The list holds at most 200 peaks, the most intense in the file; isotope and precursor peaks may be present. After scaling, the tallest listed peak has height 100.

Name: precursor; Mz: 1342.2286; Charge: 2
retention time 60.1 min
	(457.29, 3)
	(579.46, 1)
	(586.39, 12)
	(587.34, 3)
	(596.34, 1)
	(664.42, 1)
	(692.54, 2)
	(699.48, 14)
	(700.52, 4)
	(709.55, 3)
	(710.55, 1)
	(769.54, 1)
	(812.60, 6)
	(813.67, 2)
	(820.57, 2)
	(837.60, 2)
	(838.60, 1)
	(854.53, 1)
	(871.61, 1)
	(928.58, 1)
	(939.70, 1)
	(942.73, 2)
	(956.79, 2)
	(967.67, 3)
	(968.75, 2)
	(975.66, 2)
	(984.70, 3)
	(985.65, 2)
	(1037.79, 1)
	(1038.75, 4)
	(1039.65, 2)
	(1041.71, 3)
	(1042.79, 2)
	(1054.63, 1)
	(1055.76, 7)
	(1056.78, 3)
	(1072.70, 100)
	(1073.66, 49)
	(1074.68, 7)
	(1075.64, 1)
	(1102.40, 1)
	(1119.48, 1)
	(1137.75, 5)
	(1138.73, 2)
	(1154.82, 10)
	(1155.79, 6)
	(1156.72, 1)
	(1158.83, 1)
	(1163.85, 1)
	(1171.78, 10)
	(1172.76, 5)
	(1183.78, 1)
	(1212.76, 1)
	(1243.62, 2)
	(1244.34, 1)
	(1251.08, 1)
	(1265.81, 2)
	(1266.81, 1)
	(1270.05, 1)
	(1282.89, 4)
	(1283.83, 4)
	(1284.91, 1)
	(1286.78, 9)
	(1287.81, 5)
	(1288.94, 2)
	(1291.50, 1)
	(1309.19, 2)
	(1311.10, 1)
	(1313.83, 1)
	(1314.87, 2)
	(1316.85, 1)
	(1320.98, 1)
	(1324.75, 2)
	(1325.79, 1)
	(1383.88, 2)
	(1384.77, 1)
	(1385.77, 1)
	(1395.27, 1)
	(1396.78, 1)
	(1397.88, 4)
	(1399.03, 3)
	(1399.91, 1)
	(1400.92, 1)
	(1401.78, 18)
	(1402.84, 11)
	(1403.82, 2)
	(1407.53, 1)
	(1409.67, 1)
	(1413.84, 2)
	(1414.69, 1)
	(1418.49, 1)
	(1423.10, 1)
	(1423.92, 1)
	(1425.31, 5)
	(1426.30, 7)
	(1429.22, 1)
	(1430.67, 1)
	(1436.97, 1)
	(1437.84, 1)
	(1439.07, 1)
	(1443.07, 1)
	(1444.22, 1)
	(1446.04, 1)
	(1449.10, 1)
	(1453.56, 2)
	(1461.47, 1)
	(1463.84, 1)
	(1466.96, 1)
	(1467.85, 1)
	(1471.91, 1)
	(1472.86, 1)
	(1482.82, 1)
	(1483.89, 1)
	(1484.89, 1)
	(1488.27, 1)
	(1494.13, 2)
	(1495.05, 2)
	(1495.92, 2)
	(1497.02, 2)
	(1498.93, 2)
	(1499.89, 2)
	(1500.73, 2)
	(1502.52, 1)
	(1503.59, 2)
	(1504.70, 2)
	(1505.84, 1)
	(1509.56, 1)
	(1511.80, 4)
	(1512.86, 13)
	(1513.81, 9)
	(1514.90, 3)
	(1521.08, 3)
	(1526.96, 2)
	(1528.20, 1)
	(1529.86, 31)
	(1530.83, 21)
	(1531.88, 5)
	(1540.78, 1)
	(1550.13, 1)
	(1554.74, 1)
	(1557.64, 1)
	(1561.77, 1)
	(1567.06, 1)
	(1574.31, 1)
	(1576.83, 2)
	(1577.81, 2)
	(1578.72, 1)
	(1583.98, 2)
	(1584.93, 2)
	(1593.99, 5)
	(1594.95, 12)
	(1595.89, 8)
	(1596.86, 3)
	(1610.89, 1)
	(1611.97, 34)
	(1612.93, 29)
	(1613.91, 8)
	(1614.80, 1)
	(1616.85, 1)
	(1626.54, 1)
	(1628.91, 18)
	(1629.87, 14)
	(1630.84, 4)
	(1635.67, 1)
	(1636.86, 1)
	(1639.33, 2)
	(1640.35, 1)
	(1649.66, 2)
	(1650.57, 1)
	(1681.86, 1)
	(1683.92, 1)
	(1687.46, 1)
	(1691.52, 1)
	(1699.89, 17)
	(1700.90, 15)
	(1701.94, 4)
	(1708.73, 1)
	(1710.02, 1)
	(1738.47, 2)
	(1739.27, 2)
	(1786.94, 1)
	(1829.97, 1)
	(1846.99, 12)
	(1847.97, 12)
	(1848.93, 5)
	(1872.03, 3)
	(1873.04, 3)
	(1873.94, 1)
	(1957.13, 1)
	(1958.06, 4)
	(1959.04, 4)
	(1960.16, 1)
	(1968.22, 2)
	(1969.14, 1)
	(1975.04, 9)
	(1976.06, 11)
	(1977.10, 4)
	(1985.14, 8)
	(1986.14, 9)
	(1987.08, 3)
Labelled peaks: y(4) (457.29), y(5) (586.39), y(6) (699.48), y(7) (812.60), y(9) (1072.70), y(10) (1171.78), y(11) (1286.78), y(12) (1401.78), y(13) (1529.86), y(14) (1628.91), y(15) (1699.89), y(16) (1846.99), y(17) (1975.04), b(7) (709.55), b(8) (837.60), b(9) (984.70), b(10) (1055.76), b(11) (1154.82), b(12) (1282.89), b(13) (1397.88), b(14) (1512.86), b(15) (1611.97), b(17) (1872.03), b(18) (1985.14), y(12)-H2O (1383.88), y(13)-H2O (1511.80), y(17)-NH3 (1958.06), b(9)-NH3 (967.67), b(10)-NH3 (1038.75), b(11)-NH3 (1137.75), b(15)-H2O (1593.99), b(15)-NH3 (1594.95), a(9) (956.79), a(15) (1583.98), y(5) isotope (587.34), y(6) isotope (700.52), b(7) isotope (710.55), y(7) isotope (813.67), b(8) isotope (838.60), b(9)-NH3 isotope (968.75), b(9) isotope (985.65), b(10)-NH3 isotope (1039.65), b(10) isotope (1056.78), y(9) isotope (1073.66), b(11)-NH3 isotope (1138.73), b(11) isotope (1155.79), y(10) isotope (1172.76), b(12) isotope (1283.83), y(11) isotope (1287.81), b(13) isotope (1399.03), y(12) isotope (1402.84), b(14) isotope (1513.81), y(13) isotope (1530.83), b(15)-NH3 isotope (1595.89), b(15) isotope (1612.93), y(14) isotope (1629.87), y(15) isotope (1700.90), y(16) isotope (1847.97), b(17) isotope (1873.04), y(17)-NH3 isotope (1959.04), y(17) isotope (1976.06), b(18) isotope (1986.14)
Top candidate: VVGLINIQFAVQDDVPYIIEANPR
Conf.: confident
Calculated mass: 2682.4381 Da
Mass error: +1.7 ppm
Share of listed intensity explained: 74%
Backbone bonds with an ion: 13 of 23
From protein: Carbamoyl phosphate synthase arginine-specific large chain, chloroplastic (CHLRE_08g358580v5, A0A2K3DGA4)
Position in protein: 914-937
Precursor neutral mass: 2682.443 Da
Order taken from the database: V1-I7, P16-Y17, A21-R24

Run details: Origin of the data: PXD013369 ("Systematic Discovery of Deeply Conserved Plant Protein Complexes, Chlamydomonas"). The material is from Chlamydomonas reinhardtii. Sample conditions: run type: fraction series; material: whole cells; fraction: 50. Digestion of the proteins employed trypsin. The data were collected using CID fragmentation. Fragment tolerance: 0.5 m/z.